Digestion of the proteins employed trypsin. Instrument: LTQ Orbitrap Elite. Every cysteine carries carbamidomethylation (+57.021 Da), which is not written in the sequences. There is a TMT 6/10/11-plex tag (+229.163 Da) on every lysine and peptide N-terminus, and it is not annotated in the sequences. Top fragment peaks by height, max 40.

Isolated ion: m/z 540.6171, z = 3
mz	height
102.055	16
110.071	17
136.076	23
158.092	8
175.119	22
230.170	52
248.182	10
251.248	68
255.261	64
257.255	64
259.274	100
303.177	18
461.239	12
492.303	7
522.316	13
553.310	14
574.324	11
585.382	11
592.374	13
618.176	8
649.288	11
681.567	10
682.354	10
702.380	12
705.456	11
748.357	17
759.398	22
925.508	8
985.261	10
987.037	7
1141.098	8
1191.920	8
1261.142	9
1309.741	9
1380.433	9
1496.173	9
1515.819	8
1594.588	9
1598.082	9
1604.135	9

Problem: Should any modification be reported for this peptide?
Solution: The answer is no.

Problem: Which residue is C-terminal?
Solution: That is arginine (R).

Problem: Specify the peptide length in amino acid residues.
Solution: Peptide length = 13 residues.

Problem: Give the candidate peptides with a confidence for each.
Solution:
1) ACIQGLVSSGDQR - 0.99

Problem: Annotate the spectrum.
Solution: 175.119 [y1], 303.177 [y2], 649.288 [y6], 748.357 [y7], 461.239 [b2], 574.324 [b3], 702.380 [b4], 759.398 [b5], 158.092 [y1-NH3], 230.170 [whole tag]

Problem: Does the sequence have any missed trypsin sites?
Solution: No, none.

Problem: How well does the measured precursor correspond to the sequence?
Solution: m/z (calc) = 540.6173; error = -0.3 ppm.

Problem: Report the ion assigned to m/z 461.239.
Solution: The peak at m/z 461.239 comes from b2, that is, the first 2 residues (AC), charge 1+.